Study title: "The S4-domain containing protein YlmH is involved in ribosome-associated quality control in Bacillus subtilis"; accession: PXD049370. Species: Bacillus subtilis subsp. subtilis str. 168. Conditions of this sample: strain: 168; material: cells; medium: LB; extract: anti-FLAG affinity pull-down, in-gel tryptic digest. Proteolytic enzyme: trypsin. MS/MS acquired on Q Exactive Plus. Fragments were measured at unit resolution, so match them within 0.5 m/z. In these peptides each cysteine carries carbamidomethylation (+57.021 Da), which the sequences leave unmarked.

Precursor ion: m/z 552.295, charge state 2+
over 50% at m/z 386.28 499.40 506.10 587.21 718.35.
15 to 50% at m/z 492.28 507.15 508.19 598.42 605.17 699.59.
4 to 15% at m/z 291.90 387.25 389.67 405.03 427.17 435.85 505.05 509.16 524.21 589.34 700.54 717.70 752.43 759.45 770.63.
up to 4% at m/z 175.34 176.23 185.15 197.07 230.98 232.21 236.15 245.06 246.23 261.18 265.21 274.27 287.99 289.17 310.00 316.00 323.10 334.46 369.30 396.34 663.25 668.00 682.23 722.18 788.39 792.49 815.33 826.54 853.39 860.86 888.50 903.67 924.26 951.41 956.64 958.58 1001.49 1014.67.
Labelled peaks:
- 386.28: y(3)+
- 499.40: y(4)+
- 598.42: y(5)+
- 699.59: y(6)+
- 770.63: y(7)+
- 405.03: b(4)+
- 506.10: b(5)+
- 605.17: b(6)+
- 718.35: b(7)+
- 369.30: y(3)-NH3+
- 752.43: y(7)-H2O+
- 427.17: y(8)-H2O++
- 316.00: b(3)-H2O+
- 587.21: b(6)-H2O+
- 507.15: b(5)+ isotope
Best hit: [Formyl]-GFTATVIPNR 90%
Chemical formula: C49H78N14O15
Calculated mass: 1102.5771 Da
Bonds covered: 5 of 9
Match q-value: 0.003
Protein: DNA-directed RNA polymerase subunit beta (rpoB, P37870)
Location: 157-166
Species: Bacillus subtilis
Order not fixed by the main ion series: G1-T3, P8-R10